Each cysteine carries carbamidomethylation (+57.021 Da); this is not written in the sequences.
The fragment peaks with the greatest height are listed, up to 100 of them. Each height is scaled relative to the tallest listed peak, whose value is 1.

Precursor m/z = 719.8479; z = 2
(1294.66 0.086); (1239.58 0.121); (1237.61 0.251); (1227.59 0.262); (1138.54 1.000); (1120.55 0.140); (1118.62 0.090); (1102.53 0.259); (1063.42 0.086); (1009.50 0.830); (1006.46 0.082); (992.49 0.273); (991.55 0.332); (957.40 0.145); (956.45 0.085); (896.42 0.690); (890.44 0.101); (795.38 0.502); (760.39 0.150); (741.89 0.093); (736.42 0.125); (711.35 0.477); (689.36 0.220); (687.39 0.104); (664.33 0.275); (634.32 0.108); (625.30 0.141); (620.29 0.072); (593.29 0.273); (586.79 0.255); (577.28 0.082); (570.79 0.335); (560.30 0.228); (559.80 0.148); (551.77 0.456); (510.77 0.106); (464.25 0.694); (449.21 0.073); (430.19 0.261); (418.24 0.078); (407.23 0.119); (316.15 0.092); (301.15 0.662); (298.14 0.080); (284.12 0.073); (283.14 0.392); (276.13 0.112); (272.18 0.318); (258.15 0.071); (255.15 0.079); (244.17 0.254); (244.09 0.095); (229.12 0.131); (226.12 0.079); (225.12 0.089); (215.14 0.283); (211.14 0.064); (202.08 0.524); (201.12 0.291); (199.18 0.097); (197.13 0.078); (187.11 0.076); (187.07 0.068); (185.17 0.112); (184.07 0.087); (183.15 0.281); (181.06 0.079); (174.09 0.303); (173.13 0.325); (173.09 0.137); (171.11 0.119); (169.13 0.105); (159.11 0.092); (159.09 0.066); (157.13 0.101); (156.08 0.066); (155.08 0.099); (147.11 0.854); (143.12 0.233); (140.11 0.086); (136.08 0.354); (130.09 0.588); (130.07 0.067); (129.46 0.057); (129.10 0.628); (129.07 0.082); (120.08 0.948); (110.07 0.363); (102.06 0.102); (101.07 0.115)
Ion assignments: {"y1 +K": 147.11, "y3 +PY": 407.23, "y4 +G": 464.25, "y5 +E": 593.29, "y6 +A": 664.33, "y7 +M": 795.38, "y8 +T": 896.42, "y9 +L": 1009.50, "y10 +E": 1138.54, "y11 +V": 1237.61, "b2 +NS": 202.08, "b3 +V": 301.15, "b4 +E": 430.19, "y1-H2O": 129.10, "y1-NH3": 130.09, "y9-NH3": 992.49, "y10-H2O": 1120.55, "b2-H2O": 184.07, "b3-H2O": 283.14, "b3-NH3": 284.12, "a2": 174.09, "internal-GP": 155.08, "internal-SV-CO": 159.11, "internal-EG": 187.07, "internal-SV": 187.11, "internal-LT-H2O": 197.13, "internal-VE-CO": 201.12, "internal-LT": 215.14, "internal-VE": 229.12, "internal-SVE-H2O": 298.14, "internal-SVE": 316.15, "imm. E": 102.06, "imm. Y": 136.08}
Rank 1: NSVELTMAEGPYK (prob. 99%)
Modified residues: none
Formula: C62H99N15O22S
Intensity explained: 54%
Bonds covered: 10 of 12
Observed mass: 1437.681 Da

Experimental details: Source organism: Homo sapiens. Sample details: method: Q Exactive, LC-MS/MS. The technique used to fragment the peptides was HCD.